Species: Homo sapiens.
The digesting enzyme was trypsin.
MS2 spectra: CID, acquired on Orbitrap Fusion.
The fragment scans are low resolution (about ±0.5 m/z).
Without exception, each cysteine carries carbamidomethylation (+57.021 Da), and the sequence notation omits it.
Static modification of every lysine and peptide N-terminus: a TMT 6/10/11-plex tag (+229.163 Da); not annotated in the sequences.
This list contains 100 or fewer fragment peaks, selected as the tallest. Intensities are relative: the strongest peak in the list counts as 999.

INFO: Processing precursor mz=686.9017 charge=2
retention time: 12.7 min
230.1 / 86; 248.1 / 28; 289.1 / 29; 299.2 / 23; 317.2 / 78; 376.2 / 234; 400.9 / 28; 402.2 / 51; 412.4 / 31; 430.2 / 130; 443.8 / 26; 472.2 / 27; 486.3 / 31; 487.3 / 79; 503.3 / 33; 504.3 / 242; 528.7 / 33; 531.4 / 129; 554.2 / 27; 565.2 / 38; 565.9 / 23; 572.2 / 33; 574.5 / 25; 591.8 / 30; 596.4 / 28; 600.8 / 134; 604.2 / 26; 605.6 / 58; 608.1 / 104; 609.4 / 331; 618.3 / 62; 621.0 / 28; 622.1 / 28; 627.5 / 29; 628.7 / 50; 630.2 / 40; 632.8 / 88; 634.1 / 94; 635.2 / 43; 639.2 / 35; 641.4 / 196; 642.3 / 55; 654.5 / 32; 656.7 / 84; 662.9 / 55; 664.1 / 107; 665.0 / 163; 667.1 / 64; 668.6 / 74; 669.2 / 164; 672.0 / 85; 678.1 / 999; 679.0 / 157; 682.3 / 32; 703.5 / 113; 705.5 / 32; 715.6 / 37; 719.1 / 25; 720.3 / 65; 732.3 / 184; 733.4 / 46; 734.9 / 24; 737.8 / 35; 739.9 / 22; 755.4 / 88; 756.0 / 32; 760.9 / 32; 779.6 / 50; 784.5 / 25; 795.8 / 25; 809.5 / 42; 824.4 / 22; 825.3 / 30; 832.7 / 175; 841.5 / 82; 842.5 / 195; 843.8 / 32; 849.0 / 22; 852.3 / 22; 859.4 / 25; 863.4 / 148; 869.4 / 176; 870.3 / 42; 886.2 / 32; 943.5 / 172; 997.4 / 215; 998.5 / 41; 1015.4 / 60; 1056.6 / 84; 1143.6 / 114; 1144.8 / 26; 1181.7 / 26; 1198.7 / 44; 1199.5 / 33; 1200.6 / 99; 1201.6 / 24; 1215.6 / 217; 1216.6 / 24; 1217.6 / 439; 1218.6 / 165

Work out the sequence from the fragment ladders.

With m/z 686.9017 and charge 2+, the precursor has a neutral mass of 1371.789 Da.

y fragments, read from the C-terminus, starting with one water and one proton (19.018):
y1 376.2: +357.2 = K(+229.16)
y2 504.3: +128.1 = Q
y3 641.4: +137.1 = H
y4 755.4: +114.0 = N
y5 842.5: +87.1 = S
y6 943.5: +101.0 = T
y7 1056.6: +113.1 = L/I
Going from the last y ion to the whole peptide (MH+): 316.2 = S with the terminal +229.16

b series | from N-terminus | start H+ (1.007):
b1 317.2: +316.2 = S with the terminal +229.16
b2 430.2: +113.0 = L/I
b3 531.4: +101.2 = T
b4 618.3: +86.9 = S
b5 732.3: +114.0 = N
b6 869.4: +137.1 = H
b7 997.4: +128.0 = Q
From the final b ion to the full peptide (MH+, water subtracted): 357.4 = K(+229.16)

Sequence matched: SLTSNHQK (theoretical mass 1371.788 Da). The steps do not tell L from I, so the letters chosen there are not shown by the ladders.

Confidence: secure, 99%
Labelled peaks: y1 at 376.2, y2 at 504.3, y3 at 641.4, y4 at 755.4, y5 at 842.5, y6 at 943.5, y7 at 1056.6, b1 at 317.2, b2 at 430.2, b3 at 531.4, b4 at 618.3, b5 at 732.3, b6 at 869.4, b7 at 997.4, y2-H2O at 486.3, y2-NH3 at 487.3, y5-H2O at 824.4, b6-NH3 at 852.3, a1 at 289.1, a2 at 402.2, a3 at 503.3, precursor-H2O 2+ at 678.1, y3 isotope at 642.3, b5 isotope at 733.4, b6 isotope at 870.3, b7 isotope at 998.5